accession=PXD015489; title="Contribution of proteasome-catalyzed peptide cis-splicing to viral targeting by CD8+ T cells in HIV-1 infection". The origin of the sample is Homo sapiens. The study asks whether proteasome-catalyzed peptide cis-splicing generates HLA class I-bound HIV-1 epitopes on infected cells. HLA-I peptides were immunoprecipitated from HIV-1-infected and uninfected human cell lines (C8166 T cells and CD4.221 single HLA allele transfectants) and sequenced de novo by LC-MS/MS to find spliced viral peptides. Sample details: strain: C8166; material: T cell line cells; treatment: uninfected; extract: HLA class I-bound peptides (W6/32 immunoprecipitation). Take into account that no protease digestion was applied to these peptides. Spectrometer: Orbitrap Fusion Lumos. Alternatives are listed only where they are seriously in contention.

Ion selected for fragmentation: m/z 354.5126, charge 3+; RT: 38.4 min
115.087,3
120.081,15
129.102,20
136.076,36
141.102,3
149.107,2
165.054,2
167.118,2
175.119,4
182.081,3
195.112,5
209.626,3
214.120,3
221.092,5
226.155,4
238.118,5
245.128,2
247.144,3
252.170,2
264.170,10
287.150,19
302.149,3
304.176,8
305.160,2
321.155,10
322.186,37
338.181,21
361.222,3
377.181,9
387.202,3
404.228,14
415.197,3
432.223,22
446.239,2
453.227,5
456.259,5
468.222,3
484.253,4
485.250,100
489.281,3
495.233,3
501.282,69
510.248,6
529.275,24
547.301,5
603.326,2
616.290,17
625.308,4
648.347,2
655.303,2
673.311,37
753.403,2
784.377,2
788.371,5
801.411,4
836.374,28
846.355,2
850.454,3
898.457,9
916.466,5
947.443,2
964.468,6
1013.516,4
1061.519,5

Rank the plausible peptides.
  PKYGMFRY (0.99)

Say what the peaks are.
m/z 485.250: y3
m/z 673.311: y5
m/z 136.076: Y immonium
m/z 836.374: y6
m/z 338.181: y2
m/z 616.290: y4
m/z 120.081: F immonium
m/z 321.155: y2-NH3
m/z 304.176: internal FR
m/z 964.468: y7
m/z 195.112: b3++
m/z 1061.519: precursor
m/z 221.092: internal YG
m/z 226.155: b2
m/z 468.222: y3-NH3
m/z 182.081: y1
m/z 361.222: a3
m/z 446.239: b4
m/z 947.443: y7-NH3

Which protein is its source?
Probable E3 ubiquitin-protein ligase HERC4 (HERC4, Q5GLZ8), residues 768 to 775.

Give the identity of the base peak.
The peak at m/z 485.250 comes from y3, that is, the last 3 residues (FRY), charge 1+.